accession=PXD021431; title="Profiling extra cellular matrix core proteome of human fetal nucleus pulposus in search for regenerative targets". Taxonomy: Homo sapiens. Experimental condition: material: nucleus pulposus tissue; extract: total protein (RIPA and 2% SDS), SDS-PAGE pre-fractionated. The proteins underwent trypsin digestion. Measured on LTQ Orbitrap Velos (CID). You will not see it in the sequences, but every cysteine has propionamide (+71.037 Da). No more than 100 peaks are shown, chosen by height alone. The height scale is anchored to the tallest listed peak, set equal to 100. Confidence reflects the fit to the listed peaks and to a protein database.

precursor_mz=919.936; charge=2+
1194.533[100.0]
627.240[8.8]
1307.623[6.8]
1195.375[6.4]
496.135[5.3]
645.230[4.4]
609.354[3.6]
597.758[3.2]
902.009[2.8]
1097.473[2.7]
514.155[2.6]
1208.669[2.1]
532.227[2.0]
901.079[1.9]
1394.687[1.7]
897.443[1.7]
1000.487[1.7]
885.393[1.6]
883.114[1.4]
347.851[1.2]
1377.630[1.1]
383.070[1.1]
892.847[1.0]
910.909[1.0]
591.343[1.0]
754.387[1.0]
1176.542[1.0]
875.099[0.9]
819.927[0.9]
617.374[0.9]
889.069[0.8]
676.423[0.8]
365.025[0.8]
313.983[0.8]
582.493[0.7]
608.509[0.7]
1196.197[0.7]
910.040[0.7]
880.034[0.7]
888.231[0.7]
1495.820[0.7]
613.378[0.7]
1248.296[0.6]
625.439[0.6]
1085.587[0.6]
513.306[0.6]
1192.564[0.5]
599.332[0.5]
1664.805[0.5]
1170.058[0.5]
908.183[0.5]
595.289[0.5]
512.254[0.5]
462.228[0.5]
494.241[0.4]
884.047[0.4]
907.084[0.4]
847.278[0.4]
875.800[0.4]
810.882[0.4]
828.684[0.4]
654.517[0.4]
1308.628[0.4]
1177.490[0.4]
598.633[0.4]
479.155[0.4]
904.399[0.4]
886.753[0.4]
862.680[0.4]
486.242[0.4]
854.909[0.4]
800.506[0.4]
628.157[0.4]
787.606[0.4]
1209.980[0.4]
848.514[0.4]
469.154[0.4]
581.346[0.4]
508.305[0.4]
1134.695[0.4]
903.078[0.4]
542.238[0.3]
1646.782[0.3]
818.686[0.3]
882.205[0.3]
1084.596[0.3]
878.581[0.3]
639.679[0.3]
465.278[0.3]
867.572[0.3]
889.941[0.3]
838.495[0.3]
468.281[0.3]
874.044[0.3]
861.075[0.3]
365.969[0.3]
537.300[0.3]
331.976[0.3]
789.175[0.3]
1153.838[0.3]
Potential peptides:
  ISE[Methyl]TSLPPDMYECLR: 35%
Neutral mass: 1837.857 Da
Fragment assignments: 597.758 is y9++; 754.387 is y5; 810.882 is y13-H2O++; 854.909 is y14-NH3++; 885.393 is y6; 910.909 is p-H2O++; 1097.473 is y8; 1176.542 is y9-H2O; 1177.490 is y9-NH3; 1194.533 is y9; 1307.623 is y10; 1308.628 is y10 isotope; 1377.630 is b12; 1394.687 is y11; 1646.782 is b14-H2O; 1664.805 is b14